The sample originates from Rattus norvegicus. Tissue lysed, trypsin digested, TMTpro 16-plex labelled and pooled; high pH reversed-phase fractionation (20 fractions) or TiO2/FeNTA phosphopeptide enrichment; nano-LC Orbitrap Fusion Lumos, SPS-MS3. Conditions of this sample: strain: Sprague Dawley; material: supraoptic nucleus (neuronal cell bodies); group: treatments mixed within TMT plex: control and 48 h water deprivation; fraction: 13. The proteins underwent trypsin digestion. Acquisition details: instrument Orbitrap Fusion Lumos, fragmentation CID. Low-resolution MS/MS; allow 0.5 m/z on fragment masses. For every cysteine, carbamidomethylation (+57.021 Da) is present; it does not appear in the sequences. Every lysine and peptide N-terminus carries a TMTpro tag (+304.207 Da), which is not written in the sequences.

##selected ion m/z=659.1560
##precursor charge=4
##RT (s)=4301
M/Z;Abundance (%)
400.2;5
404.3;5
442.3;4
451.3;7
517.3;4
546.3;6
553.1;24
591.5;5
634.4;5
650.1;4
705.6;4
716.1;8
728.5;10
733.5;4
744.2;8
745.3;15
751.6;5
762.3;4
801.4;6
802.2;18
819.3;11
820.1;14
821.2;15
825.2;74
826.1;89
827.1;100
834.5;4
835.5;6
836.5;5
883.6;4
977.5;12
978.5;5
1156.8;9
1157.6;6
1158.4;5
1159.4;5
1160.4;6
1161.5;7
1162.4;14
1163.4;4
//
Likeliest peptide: VLSEEDKNNIKK
Probability correct: 0.99
Modified residues: only the fixed ones | Theoretical neutral mass: 2632.5906 Da | Intensity explained: 16% | Backbone bonds with an ion: 7 of 11 | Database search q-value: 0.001 | Source protein: Alpha globin (Hba-a3, A0A9K3Y8D0) | Position in protein: 2-13 | Taxon: Rattus norvegicus | Residues the ladder does not order: S3-E4, E5-D6, K7-N9
Fragment annotation: 404.3 -> b1, 442.3 -> y2^2, 451.3 -> y1, 517.3 -> b2, 553.1 -> y6^3, 728.5 -> b11^3, 733.5 -> b4, 819.3 -> b9^2, 883.6 -> y2, 977.5 -> b6, 978.5 -> b6 13C